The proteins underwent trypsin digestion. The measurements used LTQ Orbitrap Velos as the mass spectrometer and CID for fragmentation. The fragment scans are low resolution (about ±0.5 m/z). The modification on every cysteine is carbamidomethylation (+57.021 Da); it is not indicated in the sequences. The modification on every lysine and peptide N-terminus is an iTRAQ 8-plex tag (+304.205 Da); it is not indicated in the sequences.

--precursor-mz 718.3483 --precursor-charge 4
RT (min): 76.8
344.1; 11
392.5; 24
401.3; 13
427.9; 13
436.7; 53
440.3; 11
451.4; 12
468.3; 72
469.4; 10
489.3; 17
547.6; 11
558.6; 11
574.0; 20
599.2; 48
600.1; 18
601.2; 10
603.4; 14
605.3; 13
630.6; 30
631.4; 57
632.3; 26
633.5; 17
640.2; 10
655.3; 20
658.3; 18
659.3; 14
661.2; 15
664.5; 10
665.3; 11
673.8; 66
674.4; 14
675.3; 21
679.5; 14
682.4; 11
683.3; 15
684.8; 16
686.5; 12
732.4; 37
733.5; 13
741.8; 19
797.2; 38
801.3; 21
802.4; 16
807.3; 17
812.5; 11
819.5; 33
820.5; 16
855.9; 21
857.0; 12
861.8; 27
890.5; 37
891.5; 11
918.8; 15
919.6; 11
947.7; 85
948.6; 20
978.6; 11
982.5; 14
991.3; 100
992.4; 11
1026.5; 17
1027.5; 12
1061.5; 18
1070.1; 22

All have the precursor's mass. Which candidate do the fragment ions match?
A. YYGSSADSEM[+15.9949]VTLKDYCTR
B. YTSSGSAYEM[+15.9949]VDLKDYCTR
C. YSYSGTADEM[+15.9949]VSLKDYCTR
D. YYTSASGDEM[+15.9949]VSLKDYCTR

Option D, YYTSASGDEM[+15.9949]VSLKDYCTR. Ion matches (b and y): 7 for A, 7 for B, 10 for C and 20 for D.

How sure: high
Fragment matches:
- 599.2: y(4)
- 797.2: y(10)^2
- 947.7: y(13)^2 +GDE
- 991.3: y(14)^2 +S
- 1026.5: y(15)^2 +A
- 468.3: b(1) +Y
- 631.4: b(2) +Y
- 732.4: b(3) +T
- 819.5: b(4) +S
- 890.5: b(5) +A
- 440.3: a(1)
- 603.4: a(2)
- 1070.1: y(16)^2 or b(14)-18^2
- 469.4: b(1)+i
- 600.1: y(4)+i
- 632.3: b(2)+i
- 733.5: b(3)+i
- 820.5: b(4)+i
- 891.5: b(5)+i